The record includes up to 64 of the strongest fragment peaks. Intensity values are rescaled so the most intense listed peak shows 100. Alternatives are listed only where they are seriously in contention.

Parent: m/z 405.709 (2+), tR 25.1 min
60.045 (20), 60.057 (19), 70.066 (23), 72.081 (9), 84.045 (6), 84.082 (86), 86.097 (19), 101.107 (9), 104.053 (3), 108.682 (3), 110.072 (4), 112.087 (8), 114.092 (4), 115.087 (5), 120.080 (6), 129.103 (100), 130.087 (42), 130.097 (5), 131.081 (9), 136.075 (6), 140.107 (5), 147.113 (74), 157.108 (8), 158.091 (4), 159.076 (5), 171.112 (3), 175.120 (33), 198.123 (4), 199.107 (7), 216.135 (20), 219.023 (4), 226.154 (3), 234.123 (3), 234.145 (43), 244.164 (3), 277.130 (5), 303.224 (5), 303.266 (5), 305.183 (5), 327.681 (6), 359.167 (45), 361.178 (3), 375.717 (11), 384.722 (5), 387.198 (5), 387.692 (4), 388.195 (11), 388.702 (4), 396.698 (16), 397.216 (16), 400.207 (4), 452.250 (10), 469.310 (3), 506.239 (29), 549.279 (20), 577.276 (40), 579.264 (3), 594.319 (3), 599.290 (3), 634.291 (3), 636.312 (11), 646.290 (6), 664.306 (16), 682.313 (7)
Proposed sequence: RSDFASK
Assignment confidence: 95%
Explained intensity: 65%; Bonds covered: 4 of 6; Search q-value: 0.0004; Protein: Vitamin D-binding protein (GC, Q3MHN5); Precursor neutral mass: 809.403 Da; Stretches of unproven order: R1-D3
Annotated peaks:
m/z 60.045: immonium S
m/z 84.082: immonium K-NH3
m/z 101.107: immonium K
m/z 112.087: immonium R-NH3
m/z 120.080: immonium F
m/z 129.103: y1-H2O
m/z 130.087: y1-NH3
m/z 147.113: y1
m/z 216.135: y2-H2O
m/z 234.145: y2
m/z 305.183: y3
m/z 359.167: b3
m/z 452.250: y4
m/z 506.239: b4
m/z 549.279: a5
m/z 577.276: b5
m/z 636.312: a6
m/z 646.290: b6-H2O
m/z 664.306: b6

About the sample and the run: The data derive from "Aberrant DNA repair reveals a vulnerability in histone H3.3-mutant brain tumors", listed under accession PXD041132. organism=Homo sapiens. The digestion used trypsin. Note that the data were acquired on Q Exactive HF with HCD fragmentation.